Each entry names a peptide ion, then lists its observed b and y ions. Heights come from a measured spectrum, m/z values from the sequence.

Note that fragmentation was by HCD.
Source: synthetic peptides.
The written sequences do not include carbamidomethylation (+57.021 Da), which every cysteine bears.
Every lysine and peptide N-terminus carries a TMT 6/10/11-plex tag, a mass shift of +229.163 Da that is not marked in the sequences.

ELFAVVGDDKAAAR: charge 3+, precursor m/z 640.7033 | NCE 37
175.1190; 51 <y1> | 246.1561; 5 <y2> | 317.1932; 5 <y3> | 359.2128; 49 <b1> | 373.2477; 100 <y5 2+> | 388.2303; 6 <y4>
430.7612; 91 <y6 2+> | 472.2969; 36 <b2> | 488.2747; 5 <y7 2+> | 516.7854; 13 <y8 2+> | 566.3196; 11 <y9 2+> | 615.8538; 11 <y10 2+>
619.3653; 37 <b3> | 651.3724; 20 <y11 2+> | 690.4024; 67 <b4> | 724.9066; 25 <y12 2+> | 745.4882; 9 <y5> | 766.9399; 6 <b10 2+>
781.4486; 22 <y13 2+> | 789.4708; 41 <b5> | 802.4584; 11 <b11 2+> | 837.9770; 13 <b12 2+> | 860.5151; 6 <y6> | 873.4955; 19 <b13 2+>
888.5392; 10 <b6> | 975.5421; 5 <y7> | 1032.5636; 13 <y8> | 1060.5876; 10 <b8> | 1131.6320; 8 <y9> | 1175.6146; 6 <b9>
1230.7003; 3 <y10> | 1301.7374; 2 <y11>

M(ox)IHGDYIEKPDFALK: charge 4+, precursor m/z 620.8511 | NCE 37
314.1779; 27 <b3 2+> | 342.6887; 12 <b4 2+> | 376.2757; 77 <y1> | 377.2056; 18 <b1> | 400.2021; 100 <b5 2+> | 460.2762; 5 <y6 2+>
481.7338; 41 <b6 2+> | 489.3598; 48 <y2> | 490.2897; 25 <b2> | 521.2865; 19 <b9 3+> | 538.2758; 8 <b7 2+> | 560.3969; 31 <y3>
591.9797; 7 <b11 3+> | 599.6782; 5 <y11 3+> | 602.7971; 7 <b8 2+> | 627.3486; 6 <b3> | 638.9051; 49 <y7 2+> | 664.3716; 4 <y13 3+>
703.4264; 69 <y8 2+> | 707.4653; 50 <y4> | 759.9684; 38 <y9 2+> | 781.4261; 8 <b9 2+> | 799.3970; 8 <b5> | 822.4922; 12 <y5>
841.5001; 30 <y10 2+> | 887.4659; 6 <b11 2+> | 899.0135; 15 <y11 2+> | 919.5450; 69 <y6> | 927.5243; 32 <y12 2+> | 962.4603; 5 <b6>
1075.5444; 3 <b7> | 1204.5870; 2 <b8>

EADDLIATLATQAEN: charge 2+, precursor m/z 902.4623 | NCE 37
133.0608; 12 <y1> | 262.1034; 4 <y2> | 333.1405; 4 <y3> | 359.2128; 5 <b1> | 430.2499; 3 <b2> | 461.1991; 2 <y4>
545.2769; 14 <b3> | 660.3038; 55 <b4> | 773.3879; 100 <b5> | 886.4719; 51 <b6> | 957.5090; 33 <b7> | 1058.5568; 20 <b8>
1171.6407; 6 <b9> | 1242.6779; 6 <b10> | 1343.7256; 2 <b11>

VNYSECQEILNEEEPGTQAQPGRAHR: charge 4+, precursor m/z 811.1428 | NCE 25
175.1190; 2 <y1> | 329.2386; 1 <b1> | 347.1988; 3 <y6 2+> | 425.8937; 1 <y12 3+> | 443.2816; 3 <b2> | 589.8105; 1 <y11 2+>
592.9506; 2 <y16 3+> | 606.3448; 9 <b3> | 630.6453; 4 <y17 3+> | 638.3369; 38 <y12 2+> | 668.3400; 4 <y18 3+> | 693.3903; 10 <y6>
702.8582; 17 <y13 2+> | 711.3542; 1 <y19 3+> | 767.3795; 37 <y14 2+> | 807.3839; 8 <y21 3+> | 822.4195; 34 <b5> | 831.9008; 30 <y15 2+>
888.9222; 100 <y16 2+> | 945.4643; 78 <y17 2+> | 982.4501; 17 <b6> | 1002.0063; 27 <y18 2+> | 1066.5276; 15 <y19 2+> | 1110.5087; 8 <b7>
1130.5569; 5 <y20 2+> | 1210.5723; 2 <y21 2+> | 1239.5513; 29 <b8> | 1352.6354; 11 <b9> | 1465.7195; 4 <b10>

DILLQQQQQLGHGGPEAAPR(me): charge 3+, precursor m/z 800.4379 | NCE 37
189.1346; 12 <y1> | 286.1874; 21 <y2> | 345.1971; 29 <b1> | 357.2245; 11 <y3> | 428.2616; 26 <y4> | 453.2330; 39 <y9 2+>
458.2812; 38 <b2> | 481.7438; 13 <y10 2+> | 538.2858; 7 <y11 2+> | 557.3042; 2 <y5> | 571.3653; 100 <b3> | 602.3151; 2 <y12 2+>
654.3569; 22 <y6> | 666.3444; 2 <y13 2+> | 684.4493; 88 <b4> | 711.3784; 34 <y7> | 730.3737; 2 <y14 2+> | 768.3999; 88 <y8>
812.5079; 70 <b5> | 816.4570; 5 <b12 2+> | 844.9677; 5 <b13 2+> | 873.4785; 5 <b14 2+> | 905.4588; 24 <y9> | 914.9742; 2 <y17 2+>
940.5665; 29 <b6> | 962.4802; 59 <y10> | 971.5163; 1 <y18 2+> | 986.5261; 4 <b16 2+> | 1022.0447; 4 <b17 2+> | 1057.5632; 3 <b18 2+>
1068.6251; 17 <b7> | 1075.5643; 24 <y11> | 1196.6836; 11 <b8> | 1203.6229; 13 <y12> | 1324.7422; 7 <b9> | 1331.6815; 7 <y13>
1437.8263; 4 <b10> | 1459.7400; 3 <y14> | 1494.8478; 5 <b11> | 1587.7986; 2 <y15>

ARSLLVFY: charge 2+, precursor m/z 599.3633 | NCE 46
182.0812; 48 <y1> | 301.2073; 20 <b1> | 329.1496; 25 <y2> | 329.2159; 75 <b4 2+> | 385.7579; 75 <b5 2+> | 435.2921; 20 <b6 2+>
457.3084; 18 <b2> | 544.3405; 23 <b3> | 657.4245; 93 <b4> | 770.5086; 100 <b5> | 869.5770; 18 <b6>

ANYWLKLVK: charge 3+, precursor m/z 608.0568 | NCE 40
301.2073; 46 <b1> | 376.2757; 100 <y1> | 415.2502; 44 <b2> | 473.3467; 33 <y4 2+> | 475.3441; 59 <y2> | 529.8887; 34 <y5 2+>
578.3136; 48 <b3> | 588.4282; 62 <y3> | 617.8711; 79 <b6 2+> | 622.9284; 36 <y6 2+> | 674.4131; 50 <b7 2+> | 704.4600; 22 <y7 2+>
723.9473; 31 <b8 2+> | 761.4815; 32 <y8 2+> | 764.3929; 33 <b4> | 877.4769; 19 <b5> | 945.6861; 11 <y4> | 1058.7701; 5 <y5>

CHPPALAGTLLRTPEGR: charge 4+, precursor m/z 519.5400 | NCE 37
175.1190; 52 <y1> | 232.1404; 43 <y2> | 264.1335; 10 <b2 2+> | 312.6599; 9 <b3 2+> | 390.2009; 99 <b1> | 396.7048; 11 <b5 2+>
458.2358; 17 <y4> | 471.2800; 4 <y8 2+> | 484.6158; 3 <y14 3+> | 488.7654; 2 <b7 2+> | 516.9667; 5 <y15 3+> | 521.8038; 4 <y9 2+>
527.2598; 100 <b2> | 550.3146; 14 <y10 2+> | 559.2834; 15 <y5> | 572.3257; 2 <b14 3+> | 585.8331; 31 <y11 2+> | 642.3751; 30 <y12 2+>
677.8937; 36 <y13 2+> | 726.4201; 57 <y14 2+> | 774.9465; 4 <y15 2+> | 828.4686; 2 <y7>

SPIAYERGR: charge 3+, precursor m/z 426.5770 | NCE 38
175.1190; 93 <y1> | 194.6244; 23 <y3 2+> | 232.1404; 20 <y2> | 317.2022; 100 <b1> | 340.6774; 4 <y5 2+> | 376.1959; 15 <y6 2+>
388.2415; 7 <y3> | 414.2550; 11 <b2> | 432.7379; 9 <y7 2+> | 481.2643; 76 <y8 2+> | 517.2841; 5 <y4> | 523.7952; 7 <b7 2+>
527.3391; 46 <b3> | 598.3762; 36 <b4> | 680.3475; 8 <y5> | 751.3846; 10 <y6> | 890.4821; 5 <b6> | 961.5214; 4 <y8>